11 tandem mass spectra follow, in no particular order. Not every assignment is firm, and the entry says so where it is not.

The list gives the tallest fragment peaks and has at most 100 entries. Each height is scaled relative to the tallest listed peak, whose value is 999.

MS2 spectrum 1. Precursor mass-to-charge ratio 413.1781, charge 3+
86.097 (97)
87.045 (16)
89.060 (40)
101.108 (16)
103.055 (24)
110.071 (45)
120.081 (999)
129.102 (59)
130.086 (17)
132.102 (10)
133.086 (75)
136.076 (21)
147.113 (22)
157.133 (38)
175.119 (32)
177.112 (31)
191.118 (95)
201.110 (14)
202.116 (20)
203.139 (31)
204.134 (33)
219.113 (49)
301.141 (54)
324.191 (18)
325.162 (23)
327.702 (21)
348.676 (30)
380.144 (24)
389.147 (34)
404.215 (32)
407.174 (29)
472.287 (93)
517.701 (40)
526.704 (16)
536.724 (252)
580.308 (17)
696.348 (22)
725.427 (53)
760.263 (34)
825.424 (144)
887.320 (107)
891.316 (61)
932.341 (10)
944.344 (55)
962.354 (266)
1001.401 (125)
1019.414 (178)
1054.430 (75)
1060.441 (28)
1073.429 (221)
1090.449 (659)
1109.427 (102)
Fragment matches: y1 (147.11), y2 (204.13), y6^2 (389.15), y8 (1019.41), y9 (1090.45), b2 (219.11), y1-H2O (129.10), y1-NH3 (130.09), y6-NH3 (760.26), y6-H2O^2 (380.14), y8-H2O (1001.40), y9-NH3 (1073.43), y9-H2O^2 (536.72), a2 (191.12), parent-H2O^3 (407.17), imm(L/I) (86.10), imm(K) (101.11), imm(F) (120.08)
Candidates, best first:
* FALESFWDGK plus a calcium ion in place of two protons (+37.947 Da), site not determined (very likely, 90%)
Neutral mass: 1236.512 Da

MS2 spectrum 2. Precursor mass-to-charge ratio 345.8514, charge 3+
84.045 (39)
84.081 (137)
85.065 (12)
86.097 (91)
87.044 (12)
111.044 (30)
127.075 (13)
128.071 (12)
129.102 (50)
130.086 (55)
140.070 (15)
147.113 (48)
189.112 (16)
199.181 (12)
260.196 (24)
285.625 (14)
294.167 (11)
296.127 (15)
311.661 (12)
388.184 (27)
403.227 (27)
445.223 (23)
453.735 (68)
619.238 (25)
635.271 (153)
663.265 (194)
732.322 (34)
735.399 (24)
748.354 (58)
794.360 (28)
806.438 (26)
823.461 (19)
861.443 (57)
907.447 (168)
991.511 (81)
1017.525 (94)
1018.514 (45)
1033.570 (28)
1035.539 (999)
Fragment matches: y1 (147.11), y2 (260.20), b6 (663.27), y1-H2O (129.10), y1-NH3 (130.09), y5-NH3^2 (311.66), a6 (635.27), parent (1035.54), imm(E-H2O) (84.05), imm(K-NH3) (84.08), imm(L/I) (86.10)
Candidates, best first:
* LPEGIDLLK with a calcium ion in place of two protons (+37.947 Da); the site is not settled (toss-up, 40%)
* KIEEM(+15.99)ELK (long shot, 25%)
Neutral mass: 1034.532 Da

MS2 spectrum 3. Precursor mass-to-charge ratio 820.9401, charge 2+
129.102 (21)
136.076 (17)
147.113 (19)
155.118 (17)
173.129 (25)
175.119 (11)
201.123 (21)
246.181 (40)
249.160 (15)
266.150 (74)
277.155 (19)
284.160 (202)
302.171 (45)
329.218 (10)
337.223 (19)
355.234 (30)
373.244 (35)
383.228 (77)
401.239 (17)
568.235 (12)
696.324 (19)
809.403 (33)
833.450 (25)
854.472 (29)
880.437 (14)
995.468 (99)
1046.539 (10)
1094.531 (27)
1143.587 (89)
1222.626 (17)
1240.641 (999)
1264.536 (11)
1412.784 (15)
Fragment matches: y1 (147.11), y2 (246.18), y10 (1046.54), y11 (1143.59), y12 (1240.64), b2 (201.12), b3 (302.17), b4 (401.24), y1-H2O (129.10), y12-H2O (1222.63), b3-H2O (284.16), b4-H2O (383.23), a2 (173.13), a4 (373.24), internal PPA (266.15)
Candidates, best first:
* LSTVPPAETEAIADVK (very likely, 90%)
Calculated monoisotopic mass: 1639.8669 Da
Share of listed intensity explained: 80%
Neutral mass: 1639.866 Da
Termini: one end was not made by the enzyme
Order not shown by the fragments: L1-S2, A7-D14

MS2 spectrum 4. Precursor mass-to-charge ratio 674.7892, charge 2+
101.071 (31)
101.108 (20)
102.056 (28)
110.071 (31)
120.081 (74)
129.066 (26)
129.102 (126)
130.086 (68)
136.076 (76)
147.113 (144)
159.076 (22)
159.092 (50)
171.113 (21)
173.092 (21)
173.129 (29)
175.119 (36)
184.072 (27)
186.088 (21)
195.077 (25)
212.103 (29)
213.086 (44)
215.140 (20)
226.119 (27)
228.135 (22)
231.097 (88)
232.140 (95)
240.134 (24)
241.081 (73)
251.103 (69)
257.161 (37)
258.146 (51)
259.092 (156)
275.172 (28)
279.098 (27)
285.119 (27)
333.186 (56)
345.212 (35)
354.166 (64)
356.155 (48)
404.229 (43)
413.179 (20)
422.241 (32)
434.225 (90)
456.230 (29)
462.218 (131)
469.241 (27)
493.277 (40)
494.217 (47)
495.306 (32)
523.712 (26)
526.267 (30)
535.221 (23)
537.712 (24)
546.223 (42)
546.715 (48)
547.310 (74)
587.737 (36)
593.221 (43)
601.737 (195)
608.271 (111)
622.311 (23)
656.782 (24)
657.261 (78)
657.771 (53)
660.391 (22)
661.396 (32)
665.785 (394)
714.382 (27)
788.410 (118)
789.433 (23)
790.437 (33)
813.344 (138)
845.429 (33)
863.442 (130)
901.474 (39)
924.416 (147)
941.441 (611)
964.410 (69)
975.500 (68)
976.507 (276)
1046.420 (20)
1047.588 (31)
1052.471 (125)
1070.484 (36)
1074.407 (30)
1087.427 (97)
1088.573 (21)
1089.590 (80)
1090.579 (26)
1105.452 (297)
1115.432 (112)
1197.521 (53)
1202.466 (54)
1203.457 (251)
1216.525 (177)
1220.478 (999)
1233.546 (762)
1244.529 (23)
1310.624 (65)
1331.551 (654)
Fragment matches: y1 (147.11), y2 (275.17), y3 (422.24), y4 (493.28), y9 (1070.48), y10 (1233.55), b2 (279.10), b9 (1074.41), b10 (1202.47), y1-H2O (129.10), y1-NH3 (130.09), y2-H2O (257.16), y2-NH3 (258.15), y3-H2O (404.23), y9-H2O (1052.47), y10-NH3 (1216.53), y10-H2O^2 (608.27), a2 (251.10), a9 (1046.42), parent-H2O^2 (665.79), imm(Q) (101.07), imm(K) (101.11), imm(E) (102.06), imm(F) (120.08), imm(Y) (136.08)
Candidates, best first:
* DYEPAIEAFQK with a calcium ion in place of two protons (+37.947 Da); the site is not settled (very likely, 90%)
Neutral mass: 1347.564 Da

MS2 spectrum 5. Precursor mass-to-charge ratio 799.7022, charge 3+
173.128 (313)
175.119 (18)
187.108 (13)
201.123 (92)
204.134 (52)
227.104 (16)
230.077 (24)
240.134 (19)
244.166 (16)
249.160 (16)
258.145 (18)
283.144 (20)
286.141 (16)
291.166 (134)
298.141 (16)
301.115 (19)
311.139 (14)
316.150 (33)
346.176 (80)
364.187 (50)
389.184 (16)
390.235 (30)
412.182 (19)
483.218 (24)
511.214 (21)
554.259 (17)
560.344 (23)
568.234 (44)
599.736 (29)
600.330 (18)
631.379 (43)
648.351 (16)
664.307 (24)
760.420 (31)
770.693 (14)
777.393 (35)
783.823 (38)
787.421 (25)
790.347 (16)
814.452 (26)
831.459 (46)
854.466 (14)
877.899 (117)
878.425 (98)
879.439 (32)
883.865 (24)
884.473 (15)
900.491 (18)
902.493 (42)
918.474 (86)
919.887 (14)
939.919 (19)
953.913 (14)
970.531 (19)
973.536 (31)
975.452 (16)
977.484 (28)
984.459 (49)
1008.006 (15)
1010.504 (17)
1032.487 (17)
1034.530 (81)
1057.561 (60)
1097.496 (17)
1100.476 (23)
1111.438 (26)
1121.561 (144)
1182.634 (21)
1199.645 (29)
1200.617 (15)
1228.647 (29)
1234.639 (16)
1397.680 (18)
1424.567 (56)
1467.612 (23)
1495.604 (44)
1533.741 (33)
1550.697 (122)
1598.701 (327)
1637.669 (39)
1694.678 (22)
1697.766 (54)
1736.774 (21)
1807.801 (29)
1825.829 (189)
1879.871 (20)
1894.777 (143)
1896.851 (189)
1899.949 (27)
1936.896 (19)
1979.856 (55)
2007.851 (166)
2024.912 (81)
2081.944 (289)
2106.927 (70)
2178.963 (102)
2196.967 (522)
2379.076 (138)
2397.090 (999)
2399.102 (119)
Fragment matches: y2 (204.13), y3 (291.17), y4 (390.24), y6 (560.34), y7 (631.38), y8 (760.42), y9 (831.46), y10 (902.49), y11 (973.54), y16 (1550.70), y17 (1697.77), y18^2 (877.90), y19 (1825.83), y20 (1896.85), y21^2 (984.46), y22 (2024.91), y23 (2081.94), y24 (2196.97), y25^3 (770.69), b2 (201.12), b3 (316.15), b12 (1111.44), b15 (1424.57), b16 (1495.60), b18 (1637.67), b21 (1894.78), b22 (2007.85), b23 (2106.93), y2-NH3 (187.11), y10-H2O (884.47), y18-H2O (1736.77), y19-H2O (1807.80), y20-H2O^2 (939.92), y21-H2O^2 (975.45), y24-H2O (2178.96), b3-H2O (298.14), b5-H2O (412.18), b6-H2O (483.22), b7-H2O (554.26), a2 (173.13), a16 (1467.61), a22 (1979.86), parent (2397.09), internal PE (227.10), internal DGG (230.08), internal IDG (286.14), internal DGGA (301.12)
Candidates, best first:
* SIDGGAAAGFPESPEAAAEAGLVSGK plus a calcium ion in place of two protons (+37.947 Da), site not determined (very likely, 90%)
Neutral mass: 2396.085 Da

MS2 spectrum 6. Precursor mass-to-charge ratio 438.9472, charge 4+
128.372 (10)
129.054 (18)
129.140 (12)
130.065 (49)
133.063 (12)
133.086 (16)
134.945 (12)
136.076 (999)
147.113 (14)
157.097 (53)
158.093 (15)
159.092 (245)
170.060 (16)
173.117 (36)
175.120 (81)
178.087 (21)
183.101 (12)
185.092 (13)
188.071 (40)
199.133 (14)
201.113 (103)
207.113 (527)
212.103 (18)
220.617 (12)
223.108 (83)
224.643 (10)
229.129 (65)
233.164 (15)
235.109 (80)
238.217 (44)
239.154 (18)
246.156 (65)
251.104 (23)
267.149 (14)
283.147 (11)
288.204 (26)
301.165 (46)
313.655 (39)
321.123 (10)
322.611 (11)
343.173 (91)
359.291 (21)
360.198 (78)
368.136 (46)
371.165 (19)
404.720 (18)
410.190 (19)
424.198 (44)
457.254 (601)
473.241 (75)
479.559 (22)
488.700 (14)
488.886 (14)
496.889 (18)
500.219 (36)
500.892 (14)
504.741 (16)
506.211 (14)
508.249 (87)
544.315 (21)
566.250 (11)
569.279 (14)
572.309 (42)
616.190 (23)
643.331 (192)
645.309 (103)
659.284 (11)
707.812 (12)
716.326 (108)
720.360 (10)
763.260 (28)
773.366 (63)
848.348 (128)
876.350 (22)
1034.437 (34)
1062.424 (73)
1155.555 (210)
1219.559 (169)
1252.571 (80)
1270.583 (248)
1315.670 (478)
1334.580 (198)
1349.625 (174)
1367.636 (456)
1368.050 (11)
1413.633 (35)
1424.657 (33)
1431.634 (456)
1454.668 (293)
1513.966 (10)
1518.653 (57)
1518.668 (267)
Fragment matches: y1 (175.12), y2 (246.16), y3 (360.20), y4 (457.25), y4^2 (229.13), y5 (643.33), y10 (1334.58), y11 (1431.63), y11^2 (716.33), y12 (1518.65), b2 (235.11), y1-NH3 (158.09), y3-NH3 (343.17), y4-NH3^2 (220.62), y5-NH3^2 (313.66), y10-NH3^2 (659.28), y11-H2O (1413.63), y11-NH3^2 (707.81), a2 (207.11), internal SP-CO (157.10), internal SP (185.09), internal PN (212.10), internal YS-CO (223.11), internal YS (251.10), imm(Y) (136.08), imm(W) (159.09)
Candidates, best first:
* AYSPDFMFIWPNAR with a potassium ion in place of a proton (+37.956 Da) (unlocalised) (very likely, 90%)
Neutral mass: 1751.760 Da

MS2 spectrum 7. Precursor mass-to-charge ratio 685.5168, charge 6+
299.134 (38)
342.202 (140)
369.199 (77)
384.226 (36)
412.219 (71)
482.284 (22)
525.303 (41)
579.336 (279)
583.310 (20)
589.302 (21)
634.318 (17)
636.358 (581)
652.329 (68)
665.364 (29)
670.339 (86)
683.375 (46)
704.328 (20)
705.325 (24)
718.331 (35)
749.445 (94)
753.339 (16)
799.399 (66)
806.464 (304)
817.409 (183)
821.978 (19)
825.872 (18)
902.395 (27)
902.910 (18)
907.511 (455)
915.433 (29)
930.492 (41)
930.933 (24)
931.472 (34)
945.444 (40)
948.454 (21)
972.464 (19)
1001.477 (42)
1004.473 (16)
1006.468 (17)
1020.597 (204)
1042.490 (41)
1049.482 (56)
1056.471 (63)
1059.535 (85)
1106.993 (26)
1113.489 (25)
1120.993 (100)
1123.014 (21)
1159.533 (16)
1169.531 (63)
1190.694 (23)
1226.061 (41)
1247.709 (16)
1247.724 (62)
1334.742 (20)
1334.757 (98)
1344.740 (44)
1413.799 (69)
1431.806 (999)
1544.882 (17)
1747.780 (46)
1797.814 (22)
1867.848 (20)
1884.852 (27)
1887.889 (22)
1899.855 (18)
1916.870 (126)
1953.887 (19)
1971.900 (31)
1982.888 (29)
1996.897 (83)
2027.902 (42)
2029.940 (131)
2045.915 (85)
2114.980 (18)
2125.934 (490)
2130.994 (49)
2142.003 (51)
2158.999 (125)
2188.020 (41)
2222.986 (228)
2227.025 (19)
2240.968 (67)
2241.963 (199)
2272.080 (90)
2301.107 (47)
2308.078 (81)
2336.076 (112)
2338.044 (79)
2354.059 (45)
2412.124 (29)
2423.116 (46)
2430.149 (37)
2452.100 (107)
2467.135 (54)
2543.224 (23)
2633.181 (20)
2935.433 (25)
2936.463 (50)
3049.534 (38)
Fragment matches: y3 (369.20), y4 (482.28), y5 (579.34), y6 (636.36), y7 (749.45), y8 (806.46), y9 (907.51), y10 (1020.60), y12 (1190.69), y13 (1247.72), y14 (1334.76), y15 (1431.81), y16 (1544.88), y28 (2936.46), y29 (3049.53), b3 (342.20), b6 (583.31), b7 (670.34), b8 (817.41), b9 (930.49), b10 (1059.54), b22 (2467.14), y15-H2O (1413.80), b7-H2O (652.33), b8-H2O (799.40), internal PSGG (299.13), internal PSGGI (412.22), internal PSGGII (525.30), internal PGSSFL (589.30)
Candidates, best first:
* LLDPGSSFLELSQLAGHELYEEPLPSGGIITGIGPIHGR plus a calcium ion in place of two protons (+37.947 Da), site not determined (very likely, 90%)
Protein's organism: Arabidopsis thaliana
Neutral mass: 4107.057 Da

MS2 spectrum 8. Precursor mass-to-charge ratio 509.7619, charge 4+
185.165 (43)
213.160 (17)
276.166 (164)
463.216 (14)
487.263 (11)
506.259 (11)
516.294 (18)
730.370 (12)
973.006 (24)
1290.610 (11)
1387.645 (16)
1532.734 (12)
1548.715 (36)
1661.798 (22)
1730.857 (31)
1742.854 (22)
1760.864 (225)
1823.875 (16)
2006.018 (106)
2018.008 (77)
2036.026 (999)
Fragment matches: no assignments
Candidates, best first: unidentified
Neutral mass: 2035.018 Da

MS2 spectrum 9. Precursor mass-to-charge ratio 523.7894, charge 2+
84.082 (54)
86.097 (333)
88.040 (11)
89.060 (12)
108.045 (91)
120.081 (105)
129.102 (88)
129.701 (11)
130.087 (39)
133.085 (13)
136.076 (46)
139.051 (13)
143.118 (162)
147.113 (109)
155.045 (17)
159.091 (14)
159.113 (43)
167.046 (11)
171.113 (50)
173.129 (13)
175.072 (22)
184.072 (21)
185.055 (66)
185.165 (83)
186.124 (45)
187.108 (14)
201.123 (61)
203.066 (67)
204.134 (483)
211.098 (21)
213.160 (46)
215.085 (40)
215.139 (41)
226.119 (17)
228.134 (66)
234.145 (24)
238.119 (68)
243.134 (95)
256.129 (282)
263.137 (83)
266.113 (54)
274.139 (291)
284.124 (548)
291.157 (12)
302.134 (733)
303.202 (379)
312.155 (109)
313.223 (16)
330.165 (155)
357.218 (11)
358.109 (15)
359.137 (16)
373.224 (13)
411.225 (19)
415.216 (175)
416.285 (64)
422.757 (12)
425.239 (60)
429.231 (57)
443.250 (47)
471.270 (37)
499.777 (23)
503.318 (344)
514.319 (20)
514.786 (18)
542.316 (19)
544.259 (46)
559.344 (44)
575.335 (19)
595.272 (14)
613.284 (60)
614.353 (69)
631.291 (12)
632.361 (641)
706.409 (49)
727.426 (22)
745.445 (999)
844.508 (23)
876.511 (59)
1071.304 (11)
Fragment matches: y1 (147.11), y2 (204.13), y3 (303.20), y4 (416.29), y5 (503.32), y6 (632.36), y7 (745.45), y7^2 (373.22), y8 (844.51), y8^2 (422.76), b2 (203.07), b3 (302.13), b4 (415.22), b5 (544.26), b6 (631.29), y1-H2O (129.10), y1-NH3 (130.09), y2-H2O (186.12), y2-NH3 (187.11), y6-H2O (614.35), y7-H2O (727.43), b2-H2O (185.06), b3-H2O (284.12), b6-H2O (613.28), a1 (88.04), a2 (175.07), a3 (274.14), parent-H2O^2 (514.79), internal SI-CO (173.13), internal VL-CO (185.17), internal SI (201.12), internal VL (213.16), internal LE-CO (215.14), internal LE (243.13), internal LES-H2O (312.16), internal LES (330.17), internal SVLE (429.23), internal LESI (443.25), imm(K-NH3) (84.08), imm(L/I) (86.10)
Candidates, best first:
* (+27.99)-SSVLESIVGK (likely, 75%)
* SS(+27.99)VLESIVGK (long shot, 10%)
* S(+27.99)SVLESIVGK (long shot, 5%)
Neutral mass: 1045.564 Da

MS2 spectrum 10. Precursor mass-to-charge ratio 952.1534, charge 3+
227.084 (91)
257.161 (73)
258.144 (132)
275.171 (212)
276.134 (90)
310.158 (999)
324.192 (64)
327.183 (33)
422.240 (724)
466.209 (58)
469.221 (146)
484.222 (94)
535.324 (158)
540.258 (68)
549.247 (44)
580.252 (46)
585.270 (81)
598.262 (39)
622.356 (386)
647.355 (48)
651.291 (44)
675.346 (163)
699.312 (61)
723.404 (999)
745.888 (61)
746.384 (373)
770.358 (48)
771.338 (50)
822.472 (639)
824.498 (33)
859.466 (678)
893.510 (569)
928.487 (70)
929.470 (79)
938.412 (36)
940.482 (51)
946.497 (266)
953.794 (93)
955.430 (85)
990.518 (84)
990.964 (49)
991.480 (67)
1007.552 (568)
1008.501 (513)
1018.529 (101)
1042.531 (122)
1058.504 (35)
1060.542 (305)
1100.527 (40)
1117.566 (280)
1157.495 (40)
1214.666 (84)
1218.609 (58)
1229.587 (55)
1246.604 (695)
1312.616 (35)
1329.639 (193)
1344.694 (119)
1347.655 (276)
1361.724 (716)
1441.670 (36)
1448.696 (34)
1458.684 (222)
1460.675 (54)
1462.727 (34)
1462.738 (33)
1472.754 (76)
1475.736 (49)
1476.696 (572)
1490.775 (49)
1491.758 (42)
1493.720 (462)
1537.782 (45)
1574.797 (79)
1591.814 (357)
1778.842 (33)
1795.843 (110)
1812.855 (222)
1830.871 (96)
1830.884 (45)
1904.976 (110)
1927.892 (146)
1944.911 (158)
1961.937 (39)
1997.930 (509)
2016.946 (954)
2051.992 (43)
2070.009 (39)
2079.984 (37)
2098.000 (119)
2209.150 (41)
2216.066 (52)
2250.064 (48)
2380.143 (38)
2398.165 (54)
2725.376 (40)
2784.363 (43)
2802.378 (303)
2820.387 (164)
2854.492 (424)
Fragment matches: y2 (275.17), y3 (422.24), y4 (535.32), y5 (622.36), y6 (723.40), y7 (822.47), y8 (893.51), y9 (1007.55), y10 (1361.72), y11 (1490.78), y11^2 (745.89), y12 (1591.81), b14 (1493.72), b16 (1961.94), y2-H2O (257.16), y2-NH3 (258.14), y9-NH3 (990.52), y10-NH3 (1344.69), y11-H2O (1472.75), y12-NH3 (1574.80), b3-NH3 (324.19), b6-NH3 (675.35), b7-NH3 (746.38), b8-NH3 (859.47), b9-NH3 (946.50), b10-NH3 (1060.54), b11-NH3 (1117.57), b12-NH3 (1246.60), b13-NH3 (1347.66), b14-NH3 (1476.70), b15-NH3 (1830.87), b16-NH3 (1944.91), b19-NH3 (2216.07), internal FQ (276.13), internal EK(+226.08)-H2O (466.21), internal K(+226.08)N (469.22), internal EK(+226.08) (484.22), internal K(+226.08)NA (540.26), internal EK(+226.08)N-H2O (580.25), internal TEK(+226.08) (585.27), internal EK(+226.08)N (598.26), internal TEK(+226.08)N (699.31)
Candidates, best first:
* QVIVDHALSNGETEK(+226.08)NAVTSIFQK (toss-up, 40%)
Neutral mass: 2853.438 Da

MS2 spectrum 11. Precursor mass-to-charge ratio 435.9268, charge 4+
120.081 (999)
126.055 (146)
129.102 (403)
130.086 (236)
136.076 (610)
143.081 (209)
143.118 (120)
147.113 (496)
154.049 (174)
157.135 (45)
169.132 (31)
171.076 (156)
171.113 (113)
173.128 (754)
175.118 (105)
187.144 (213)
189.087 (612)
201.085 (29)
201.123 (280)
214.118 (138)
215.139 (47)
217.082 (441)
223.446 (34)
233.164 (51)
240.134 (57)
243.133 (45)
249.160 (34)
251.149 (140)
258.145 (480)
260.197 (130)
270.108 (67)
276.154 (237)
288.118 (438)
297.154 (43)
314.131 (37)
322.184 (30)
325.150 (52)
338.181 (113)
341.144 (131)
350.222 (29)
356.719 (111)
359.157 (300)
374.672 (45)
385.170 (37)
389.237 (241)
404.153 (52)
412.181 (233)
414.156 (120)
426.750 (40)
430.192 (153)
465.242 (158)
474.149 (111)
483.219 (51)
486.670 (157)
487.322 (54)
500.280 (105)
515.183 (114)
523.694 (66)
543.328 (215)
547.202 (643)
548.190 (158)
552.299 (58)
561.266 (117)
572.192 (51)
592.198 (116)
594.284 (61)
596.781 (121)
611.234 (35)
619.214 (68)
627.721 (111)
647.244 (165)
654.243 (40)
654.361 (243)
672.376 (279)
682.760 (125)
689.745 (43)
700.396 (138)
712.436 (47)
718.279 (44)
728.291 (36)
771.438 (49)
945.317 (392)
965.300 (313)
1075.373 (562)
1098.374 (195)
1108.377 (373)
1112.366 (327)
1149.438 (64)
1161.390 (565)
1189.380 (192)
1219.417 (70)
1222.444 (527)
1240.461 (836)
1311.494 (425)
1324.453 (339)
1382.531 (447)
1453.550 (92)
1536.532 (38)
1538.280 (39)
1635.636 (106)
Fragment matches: y1 (147.11), y2 (276.15), y3 (389.24), y4 (552.30), y9^2 (547.20), y10 (1240.46), y11 (1311.49), y12 (1382.53), y13 (1453.55), b2 (217.08), b3 (288.12), b4 (359.16), b5 (430.19), b12 (1189.38), y1-H2O (129.10), y1-NH3 (130.09), y2-H2O (258.15), y9-H2O (1075.37), y10-H2O (1222.44), y11-H2O^2 (647.24), y12-H2O^2 (682.76), y13-H2O^2 (718.28), y15-H2O (1635.64), b3-H2O (270.11), b4-H2O (341.14), b5-H2O (412.18), b6-H2O (483.22), a2 (189.09), a12 (1161.39), internal AA (143.08), internal EA (201.09), internal AAA (214.12), internal LE-CO (215.14), internal LE (243.13), imm(F) (120.08), imm(Y) (136.08)
Candidates, best first:
* SEAAAAFGNDGC(+57.02)YLEK + a calcium ion in place of two protons (+37.947 Da) (site open) (very likely, 90%)
Neutral mass: 1739.678 Da

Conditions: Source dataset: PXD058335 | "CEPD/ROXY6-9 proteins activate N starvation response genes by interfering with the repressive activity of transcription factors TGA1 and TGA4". Sample origin: Arabidopsis thaliana. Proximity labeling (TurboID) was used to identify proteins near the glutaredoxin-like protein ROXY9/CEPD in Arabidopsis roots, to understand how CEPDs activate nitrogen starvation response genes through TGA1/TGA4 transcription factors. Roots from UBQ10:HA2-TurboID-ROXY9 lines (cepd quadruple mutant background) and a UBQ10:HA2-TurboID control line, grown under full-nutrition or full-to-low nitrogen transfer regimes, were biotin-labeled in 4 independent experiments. Proteins were digested with trypsin. What were the spectra measured on? Q Exactive HF. Where isotope peaks gave a fragment's charge, it was converted to its singly charged m/z.